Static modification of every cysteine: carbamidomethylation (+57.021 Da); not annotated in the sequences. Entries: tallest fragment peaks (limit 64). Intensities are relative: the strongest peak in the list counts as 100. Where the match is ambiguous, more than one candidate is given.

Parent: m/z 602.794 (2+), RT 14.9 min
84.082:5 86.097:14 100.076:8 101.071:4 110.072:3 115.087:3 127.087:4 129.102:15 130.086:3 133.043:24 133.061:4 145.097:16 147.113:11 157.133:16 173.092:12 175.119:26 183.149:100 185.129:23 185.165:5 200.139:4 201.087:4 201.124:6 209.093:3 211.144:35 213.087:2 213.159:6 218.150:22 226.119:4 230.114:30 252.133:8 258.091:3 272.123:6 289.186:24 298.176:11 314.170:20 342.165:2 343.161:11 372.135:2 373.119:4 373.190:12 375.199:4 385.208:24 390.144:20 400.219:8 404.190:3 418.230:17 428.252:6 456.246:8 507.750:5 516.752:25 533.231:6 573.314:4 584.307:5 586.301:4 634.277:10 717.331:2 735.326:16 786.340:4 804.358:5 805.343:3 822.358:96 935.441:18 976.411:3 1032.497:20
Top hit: ATPISTTENDR
Assignment confidence: near certain
Mods: none | Formula: C48H81N15O21 | Explained intensity: 34% | Bond coverage: 8 of 10 | Protein match: Conserved domain protein (MXAN_5024, Q1D2E4) | Protein positions: 400-410 | Organism: Myxococcus xanthus | Order not fixed by the main ion series: A1-T2, N9-D10
Explained peaks:
Imm-L/I 86.097
a2 145.097
b2 173.092
y1 175.119
b3-H2O 252.133
internal PIS 298.176
y3 404.190
y9-H2O²⁺ 507.750
y9²⁺ 516.752
y4 533.231
y5 634.277
y6 735.326
y7 822.358
y8 935.441
y9 1032.497

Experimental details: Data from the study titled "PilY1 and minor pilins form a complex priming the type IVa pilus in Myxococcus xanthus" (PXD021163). The sample was sourced from Myxococcus xanthus DK 1622. Enzyme: trypsin. Instrument = Q Exactive.